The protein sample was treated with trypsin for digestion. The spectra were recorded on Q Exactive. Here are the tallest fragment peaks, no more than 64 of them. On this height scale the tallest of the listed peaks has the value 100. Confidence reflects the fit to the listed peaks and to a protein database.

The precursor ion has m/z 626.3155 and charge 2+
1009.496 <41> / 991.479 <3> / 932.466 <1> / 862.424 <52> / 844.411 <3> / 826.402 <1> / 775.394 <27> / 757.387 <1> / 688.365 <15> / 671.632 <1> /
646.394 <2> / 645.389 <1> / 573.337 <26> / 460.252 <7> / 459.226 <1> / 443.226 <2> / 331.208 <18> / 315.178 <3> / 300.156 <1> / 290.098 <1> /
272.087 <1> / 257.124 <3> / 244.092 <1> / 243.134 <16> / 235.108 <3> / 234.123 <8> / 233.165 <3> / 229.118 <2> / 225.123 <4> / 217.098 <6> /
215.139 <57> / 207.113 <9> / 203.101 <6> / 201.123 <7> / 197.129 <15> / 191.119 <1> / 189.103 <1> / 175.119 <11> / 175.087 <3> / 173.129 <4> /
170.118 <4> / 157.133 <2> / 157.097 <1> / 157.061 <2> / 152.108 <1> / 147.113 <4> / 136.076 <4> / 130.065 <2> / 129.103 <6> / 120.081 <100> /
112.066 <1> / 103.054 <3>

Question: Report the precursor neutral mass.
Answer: Taking the proton mass 1.00728 off the m/z and then multiplying by 2 gives 1250.616 Da.

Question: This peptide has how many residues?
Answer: 11 residues in total.

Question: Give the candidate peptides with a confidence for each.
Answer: ELFSSDIEGVR [secure]

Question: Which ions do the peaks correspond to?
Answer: y1 (175.119), y3 (331.208), y4 (460.252), y5 (573.337), y6 (688.365), y7 (775.394), y8 (862.424), y9 (1009.496), b2 (243.134), y4-NH3 (443.226), y7-H2O (757.387), y8-H2O (844.411), y9-H2O (991.479), b2-H2O (225.123), b4-H2O (459.226), a2 (215.139), int(GV-CO) (129.103), int(GV) (157.097), int(DI-CO) (201.123), int(FS-CO) (207.113), int(FS-H2O) (217.098), int(DI) (229.118), int(FS) (235.108), int(SSD-H2O) (272.087), int(SSD) (290.098), int(IEG) (300.156), imm(F) (120.081)

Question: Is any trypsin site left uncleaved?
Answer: None.

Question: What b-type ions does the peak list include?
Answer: b2.

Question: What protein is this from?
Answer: phenylalanine--tRNA ligase (pheS, S5ZYM0, Treponema pedis), residues 502 to 512.

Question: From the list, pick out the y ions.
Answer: y1, y3, y4, y5, y6, y7, y8 and y9.